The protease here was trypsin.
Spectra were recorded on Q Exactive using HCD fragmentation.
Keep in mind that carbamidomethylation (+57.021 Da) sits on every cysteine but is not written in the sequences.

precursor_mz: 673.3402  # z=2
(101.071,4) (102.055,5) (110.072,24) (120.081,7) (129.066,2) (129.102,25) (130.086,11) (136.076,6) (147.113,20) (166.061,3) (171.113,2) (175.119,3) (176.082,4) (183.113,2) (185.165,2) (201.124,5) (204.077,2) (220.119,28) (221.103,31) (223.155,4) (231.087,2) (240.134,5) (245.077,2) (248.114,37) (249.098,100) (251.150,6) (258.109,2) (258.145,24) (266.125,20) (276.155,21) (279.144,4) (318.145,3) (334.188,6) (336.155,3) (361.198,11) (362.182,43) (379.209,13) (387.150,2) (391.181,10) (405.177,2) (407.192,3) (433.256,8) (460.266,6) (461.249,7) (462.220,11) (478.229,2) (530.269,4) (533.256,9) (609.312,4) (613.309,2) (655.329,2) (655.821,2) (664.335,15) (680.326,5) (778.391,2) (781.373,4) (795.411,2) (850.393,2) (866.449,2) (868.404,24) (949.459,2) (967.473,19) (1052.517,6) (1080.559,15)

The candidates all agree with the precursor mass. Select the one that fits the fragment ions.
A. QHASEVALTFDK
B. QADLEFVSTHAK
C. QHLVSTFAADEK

Choice C (QHLVSTFAADEK).

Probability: 0.99
Fragment ions: 147.113 y(1) +K; 276.155 y(2) +E; 391.181 y(3) +D; 462.220 y(4) +A; 533.256 y(5) +A; 680.326 y(6) +F; 781.373 y(7) +T; 868.404 y(8) +S; 967.473 y(9) +V; 1080.559 y(10) +L; 609.312 y(11)++ +H; 266.125 b(2) +QH; 379.209 b(3) +L; 129.102 y(1)-H2O; 130.086 y(1)-NH3; 258.145 y(2)-H2O; 850.393 y(8)-H2O; 949.459 y(9)-H2O; 248.114 b(2)-H2O; 249.098 b(2)-NH3; 361.198 b(3)-H2O; 362.182 b(3)-NH3; 460.266 b(4)-H2O; 461.249 b(4)-NH3; 795.411 b(7)-H2O; 866.449 b(8)-H2O; 1052.517 b(10)-H2O; 101.071 a(1); 664.335 precursor-H2O++; 223.155 int HL-CO; 245.077 int DE; 251.150 int HL; 258.109 int AAD; 318.145 int STF-H2O; 336.155 int STF; 387.150 int AADE; 405.177 int FAAD; 407.192 int STFA; 102.055 imm. E; 110.072 imm. H; 120.081 imm. F